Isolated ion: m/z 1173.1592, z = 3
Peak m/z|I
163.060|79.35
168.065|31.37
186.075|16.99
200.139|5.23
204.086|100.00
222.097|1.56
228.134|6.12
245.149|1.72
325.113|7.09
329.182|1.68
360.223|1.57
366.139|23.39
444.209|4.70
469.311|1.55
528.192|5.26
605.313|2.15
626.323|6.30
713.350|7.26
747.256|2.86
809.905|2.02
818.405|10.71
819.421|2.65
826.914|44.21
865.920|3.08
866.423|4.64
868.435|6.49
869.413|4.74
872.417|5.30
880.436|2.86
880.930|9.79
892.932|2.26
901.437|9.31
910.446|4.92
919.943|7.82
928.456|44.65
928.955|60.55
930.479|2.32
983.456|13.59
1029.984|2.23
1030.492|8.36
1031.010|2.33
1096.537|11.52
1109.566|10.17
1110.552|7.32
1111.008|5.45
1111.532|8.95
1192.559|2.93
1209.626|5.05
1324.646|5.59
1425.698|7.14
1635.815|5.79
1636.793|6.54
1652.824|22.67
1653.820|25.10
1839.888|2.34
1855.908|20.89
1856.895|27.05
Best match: N[Glycan:HexNAc2Hex9]LTDIINNEHENVK
Certainty: high
Elemental formula: C139H229N23O81
Measured neutral mass: 3516.456 Da
Residues the ladder does not order: N1-L2, N8-E9, H10-E11, N12-K14
Interpreted peaks: {"360.22": "y3+", "626.32": "y5+", "869.41": "y7+", "983.46": "y8+", "1096.54": "y9+", "1209.63": "y10+", "605.31": "y10++", "1324.65": "y11+", "1425.70": "y12+", "713.35": "y12++", "228.13": "b2+", "329.18": "b3+", "444.21": "b4+", "200.14": "a2+", "168.07": "ox HexNAc-2H2O", "186.08": "ox HexNAc-H2O", "204.09": "ox HexNAc", "366.14": "ox HexHexNAc", "528.19": "ox Hex2HexNAc", "826.91": "Y0++", "928.46": "Y1++", "1029.98": "Y2++", "1111.01": "Y3++", "1652.82": "Y0+", "1855.91": "Y1+", "928.96": "Y1++ isotope", "1653.82": "Y0+ isotope"}

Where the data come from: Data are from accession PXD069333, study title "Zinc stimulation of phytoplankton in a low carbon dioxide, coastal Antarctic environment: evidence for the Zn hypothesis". Shipboard incubation experiments with natural coastal Antarctic phytoplankton communities tested whether zinc, iron and vitamin B12 limit growth. Seawater was amended with iron, zinc, B12, combinations, or the iron chelator desferrioxamine B, and the biomass was analysed by metaproteomics to detect zinc and iron stress proteins. The sample: organism: marine phytoplankton community (marine metagenome); material: seawater particulate biomass on GFF filter; setting: coastal Antarctic surface ocean, shipboard incubation; treatment: unamended control. Peptides were produced with trypsin as the protease. Analysis was carried out on Orbitrap Fusion.